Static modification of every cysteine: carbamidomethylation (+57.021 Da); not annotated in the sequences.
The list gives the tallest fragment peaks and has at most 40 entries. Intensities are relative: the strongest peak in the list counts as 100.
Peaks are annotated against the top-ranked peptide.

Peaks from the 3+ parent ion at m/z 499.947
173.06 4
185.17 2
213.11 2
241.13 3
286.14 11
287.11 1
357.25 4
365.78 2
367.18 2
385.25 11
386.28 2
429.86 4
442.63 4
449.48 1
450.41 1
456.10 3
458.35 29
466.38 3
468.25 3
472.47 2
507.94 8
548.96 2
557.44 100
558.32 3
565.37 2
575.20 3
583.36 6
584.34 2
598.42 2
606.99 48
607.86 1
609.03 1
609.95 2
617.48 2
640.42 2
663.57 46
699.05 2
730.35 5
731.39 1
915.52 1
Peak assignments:
557.44 → y10++
606.99 → y11++
663.57 → y12++
458.35 → y8++
385.25 → b4
286.14 → b3
507.94 → y9++
583.36 → b6
730.35 → y6
357.25 → a4
429.86 → y7++
442.63 → y12+++
173.06 → b2
367.18 → b4-H2O
386.28 → b4 13C
584.34 → b6 13C
640.42 → b7
731.39 → y6 13C
Call: TALVVVGKPNEEKN
Probability correct: 99%
Monoisotopic mass: 1496.8199 Da
Intensity explained: 87%
Backbone bonds with an ion: 7 of 13
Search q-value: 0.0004
Protein: Protein GrpE (grpE, Q602D9)
Residues: 235-248
Neutral mass: 1496.819 Da

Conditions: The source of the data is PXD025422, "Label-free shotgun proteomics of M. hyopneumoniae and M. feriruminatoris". Organisms in this study: Mesomycoplasma hyopneumoniae 232 and Mycoplasma feriruminatoris. Whole-proteome label-free shotgun comparison of a slow-growing mycoplasma (M. hyopneumoniae) and a fast-growing one (M. feriruminatoris) to study proteome features linked to growth rate. Cells of each species were grown in their own medium, lysed with urea or SDS buffer, with two biological replicates per condition and species. Conditions of this sample: strain: 232; material: cells; medium: Hayflick medium without glucose with 0.5% sodium pyruvate; time: 48 h growth. The proteins underwent trypsin digestion. The mass spectrometer used was LTQ Orbitrap Velos, with CID as the fragmentation method. Fragment masses are of low resolution, good to about 0.5 m/z.